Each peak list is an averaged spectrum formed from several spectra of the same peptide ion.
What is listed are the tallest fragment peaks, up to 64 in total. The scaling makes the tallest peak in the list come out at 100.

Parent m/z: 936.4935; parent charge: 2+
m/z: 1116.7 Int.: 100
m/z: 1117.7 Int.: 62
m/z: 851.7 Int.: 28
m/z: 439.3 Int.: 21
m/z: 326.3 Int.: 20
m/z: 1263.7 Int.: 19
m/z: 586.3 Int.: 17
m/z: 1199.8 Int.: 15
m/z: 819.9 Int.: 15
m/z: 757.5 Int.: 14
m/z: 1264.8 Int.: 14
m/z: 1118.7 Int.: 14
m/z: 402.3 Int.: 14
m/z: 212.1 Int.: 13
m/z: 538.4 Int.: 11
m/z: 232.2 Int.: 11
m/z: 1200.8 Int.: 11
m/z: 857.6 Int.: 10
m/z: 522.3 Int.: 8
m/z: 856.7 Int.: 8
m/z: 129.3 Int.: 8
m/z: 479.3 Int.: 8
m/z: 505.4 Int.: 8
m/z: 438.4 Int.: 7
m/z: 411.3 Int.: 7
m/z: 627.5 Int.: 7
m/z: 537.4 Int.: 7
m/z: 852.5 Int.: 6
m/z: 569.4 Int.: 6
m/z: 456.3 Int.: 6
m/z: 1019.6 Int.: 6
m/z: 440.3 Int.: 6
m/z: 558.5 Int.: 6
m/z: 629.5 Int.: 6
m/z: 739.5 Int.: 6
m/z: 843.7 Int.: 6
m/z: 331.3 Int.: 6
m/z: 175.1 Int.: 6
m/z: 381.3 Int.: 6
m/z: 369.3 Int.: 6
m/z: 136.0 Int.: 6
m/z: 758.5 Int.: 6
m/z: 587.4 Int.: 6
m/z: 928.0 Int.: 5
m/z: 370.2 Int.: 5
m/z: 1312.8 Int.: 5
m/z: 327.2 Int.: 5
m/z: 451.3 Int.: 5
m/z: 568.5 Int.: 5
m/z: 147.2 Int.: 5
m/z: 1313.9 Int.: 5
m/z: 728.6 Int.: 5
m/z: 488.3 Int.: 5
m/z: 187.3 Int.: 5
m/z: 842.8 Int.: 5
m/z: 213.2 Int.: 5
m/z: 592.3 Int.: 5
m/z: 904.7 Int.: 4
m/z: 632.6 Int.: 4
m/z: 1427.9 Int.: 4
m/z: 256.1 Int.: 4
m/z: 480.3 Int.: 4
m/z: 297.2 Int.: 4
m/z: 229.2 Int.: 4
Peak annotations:
mz,ion
175.1,y1 +R
232.2,y2 +G
331.3,y3 +V
402.3,y4 +A
629.5,y6 +QV
757.5,y7 +Q
856.7,y8 +V
1019.6,y9 +Y
1116.7,y10 +P
1263.7,y11 +M(ox)
632.6,y11++
851.7,y15++
479.3,b5-NH3
592.3,b6-NH3
728.6,a7
758.5,y7 M+1
1117.7,y10 M+1
1264.8,y11 M+1
Best candidate: GIPNNLM(ox)PYVQQVAVGR
Confidence: high, 99%
Other candidates: none
Modified residues: oxidation on M7
Monoisotopic mass: 1870.9724 Da
Intensity explained: 48%
Residues whose order the peaks leave open: G1-I2, P3-L6, Q12-V13

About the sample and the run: Biological source: Zea mays. The peptide ions were fragmented by HCD. Low-resolution MS/MS; allow 0.5 m/z on fragment masses.